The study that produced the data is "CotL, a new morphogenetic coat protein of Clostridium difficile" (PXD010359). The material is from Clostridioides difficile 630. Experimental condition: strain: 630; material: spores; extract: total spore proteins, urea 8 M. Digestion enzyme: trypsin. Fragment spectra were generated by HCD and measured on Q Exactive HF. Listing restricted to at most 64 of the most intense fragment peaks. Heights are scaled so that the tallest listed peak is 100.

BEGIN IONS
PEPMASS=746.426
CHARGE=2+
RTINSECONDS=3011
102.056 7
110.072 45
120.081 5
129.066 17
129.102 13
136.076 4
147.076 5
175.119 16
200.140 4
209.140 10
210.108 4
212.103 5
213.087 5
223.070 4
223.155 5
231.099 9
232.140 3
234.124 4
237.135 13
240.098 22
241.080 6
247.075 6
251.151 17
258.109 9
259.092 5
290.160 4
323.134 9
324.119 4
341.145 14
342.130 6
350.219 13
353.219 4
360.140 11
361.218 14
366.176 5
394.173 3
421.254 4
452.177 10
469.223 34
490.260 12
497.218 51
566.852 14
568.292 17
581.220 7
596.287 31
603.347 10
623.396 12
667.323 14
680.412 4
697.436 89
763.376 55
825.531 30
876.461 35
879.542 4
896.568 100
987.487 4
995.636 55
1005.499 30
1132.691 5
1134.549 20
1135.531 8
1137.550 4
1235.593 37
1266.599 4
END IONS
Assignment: MDLHVAKPGVVIGR
Conf.: 99%
Other possibilities: none found
Mods: none
Molecular formula: C66H114N20O17S
Intensity explained: 59%
Bonds covered: 8 of 13
Residues whose order the peaks leave open: M1-D2, P8-I12
Identified fragments:
* 110.072 = imm(H)
* 175.119 = y1
* 200.140 = AK internal
* 209.140 = HV-CO internal
* 223.155 = LH-CO internal
* 232.140 = y2
* 237.135 = HV internal
* 247.075 = b2
* 251.151 = LH internal
* 350.219 = LHV internal
* 353.219 = PGVV internal
* 366.176 = DLH internal
* 421.254 = LHVA internal
* 469.223 = a4
* 497.218 = b4
* 566.852 = y11++
* 568.292 = a5
* 596.287 = b5
* 623.396 = y12++
* 667.323 = b6
* 680.412 = y7-NH3
* 697.436 = y7
* 825.531 = y8
* 879.542 = y9-NH3
* 896.568 = y9
* 995.636 = y10
* 1132.691 = y11
Likely co-fragmented peptide: EQTEEIC[+57.0215]LESVR (2+, m/z 746.85): b2 258.109, y3 361.218, y4 490.260, y5 603.347, y6 763.376, y7 876.461, y8 1005.499, y9 1134.549, y10 1235.593